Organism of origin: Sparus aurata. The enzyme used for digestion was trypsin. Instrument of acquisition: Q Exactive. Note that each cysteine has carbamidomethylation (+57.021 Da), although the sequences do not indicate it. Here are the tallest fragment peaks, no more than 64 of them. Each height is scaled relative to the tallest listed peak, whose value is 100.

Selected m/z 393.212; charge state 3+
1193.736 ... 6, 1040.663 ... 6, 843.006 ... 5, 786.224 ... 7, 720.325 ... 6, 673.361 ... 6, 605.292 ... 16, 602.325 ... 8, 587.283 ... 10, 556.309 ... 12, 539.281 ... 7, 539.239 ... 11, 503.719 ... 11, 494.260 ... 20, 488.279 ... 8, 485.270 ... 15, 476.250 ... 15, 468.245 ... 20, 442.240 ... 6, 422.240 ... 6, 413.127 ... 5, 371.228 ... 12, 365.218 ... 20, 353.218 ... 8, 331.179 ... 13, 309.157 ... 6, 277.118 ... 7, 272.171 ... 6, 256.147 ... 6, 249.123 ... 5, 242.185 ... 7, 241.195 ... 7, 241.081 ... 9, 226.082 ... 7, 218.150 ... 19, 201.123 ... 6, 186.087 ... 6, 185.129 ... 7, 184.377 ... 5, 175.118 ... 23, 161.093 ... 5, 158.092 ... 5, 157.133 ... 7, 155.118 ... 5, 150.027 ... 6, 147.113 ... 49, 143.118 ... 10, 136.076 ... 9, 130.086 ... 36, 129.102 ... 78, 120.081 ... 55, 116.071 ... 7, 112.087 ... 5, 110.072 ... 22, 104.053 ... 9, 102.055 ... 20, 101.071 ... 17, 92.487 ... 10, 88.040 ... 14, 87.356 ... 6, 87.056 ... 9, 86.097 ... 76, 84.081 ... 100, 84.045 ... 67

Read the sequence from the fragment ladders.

The uncharged mass of the precursor at m/z 393.212 (3+) is 1176.614 Da.

Reading the y ions from the C-terminus, with water plus a proton (19.018) as the start:
y1 147.113: +128.095 = K
y2 218.150: +71.037 = A
y3 365.218: +147.068 = F
y4 494.260: +129.042 = E
From the final y ion to the full peptide (MH+): 683.36 = an open gap

Beginning at a proton (1.007), read the b ions from the N-terminus:
b2 242.185: +241.178 = a gap that could be K + L/I
b3 371.228: +129.043 = E
b4 485.270: +114.042 = N
b5 556.309: +71.039 = A

b 556.309 plus y 494.260 differs from the neutral mass plus two protons by 128.06 = Q

These steps get as far as <gap 241.178>ENAQEFAK, leaving the gaps open.

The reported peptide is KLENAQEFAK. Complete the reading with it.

The gap of 241.178 is KL, calculated 241.179.
Its calculated mass is 1176.614 Da, and the precursor gives 1176.614.

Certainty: 0.99
Marked peaks:
84.081 immonium K-NH3
129.102 y1-H2O
86.097 immonium L/I
84.045 immonium E-H2O
120.081 immonium F
147.113 y1
130.086 y1-NH3
365.218 y3
468.245 b4-NH3
102.055 immonium E
494.260 y4
218.150 y2
101.071 immonium Q
605.292 y5-NH3
485.270 b4
476.250 y4-H2O
556.309 b5
371.228 b3
87.056 immonium N
353.218 b3-H2O
539.281 b5-NH3
242.185 b2
201.123 y2-NH3